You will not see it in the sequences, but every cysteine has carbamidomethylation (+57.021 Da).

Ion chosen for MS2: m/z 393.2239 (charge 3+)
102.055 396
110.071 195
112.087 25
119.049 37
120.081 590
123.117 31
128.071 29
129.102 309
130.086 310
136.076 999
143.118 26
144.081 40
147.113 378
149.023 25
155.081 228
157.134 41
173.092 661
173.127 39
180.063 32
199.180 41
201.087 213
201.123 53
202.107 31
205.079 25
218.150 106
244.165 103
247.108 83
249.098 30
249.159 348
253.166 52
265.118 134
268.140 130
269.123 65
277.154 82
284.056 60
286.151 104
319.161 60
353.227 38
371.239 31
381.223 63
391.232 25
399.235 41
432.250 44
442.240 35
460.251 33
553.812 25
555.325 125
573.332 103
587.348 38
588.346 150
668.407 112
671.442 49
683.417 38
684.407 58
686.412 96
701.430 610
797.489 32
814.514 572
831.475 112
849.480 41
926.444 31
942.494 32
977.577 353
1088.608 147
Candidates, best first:
- AEYLIRIGDK - 0.99
Mods: none
Molecular formula: C53H88N14O16
Explained intensity: 63%
Cleavages seen: 7 of 9
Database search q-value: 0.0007
Source protein: 26S proteasome non-ATPase regulatory subunit 6 (psmd6, Q7ZWE5)
Location: 105-114
Order not shown by the fragments: R6-I7, G8-D9
Fragment annotation:
ion	m/z
imm(E)	102.055
imm(R-NH3)	112.087
y1-H2O	129.102
y1-NH3	130.086
imm(Y)	136.076
y1	147.113
a2	173.092
b2	201.087
internal YL-CO	249.159
internal YL	277.154
y3	319.161
internal RIGD	442.240
y9++	553.812
y5	588.346
y6-H2O	683.417
y6-NH3	684.407
y6	701.430
y7-NH3	797.489
y7	814.514
y8	977.577
y9-H2O	1088.608

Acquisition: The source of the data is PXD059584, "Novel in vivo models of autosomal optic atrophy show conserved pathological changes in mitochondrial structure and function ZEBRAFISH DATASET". Derived from Danio rerio. Sample details: material: larval heads. Protease for the digest: trypsin. MS/MS acquired on Q Exactive. The software merged each recognised isotope cluster into one peak at charge 1.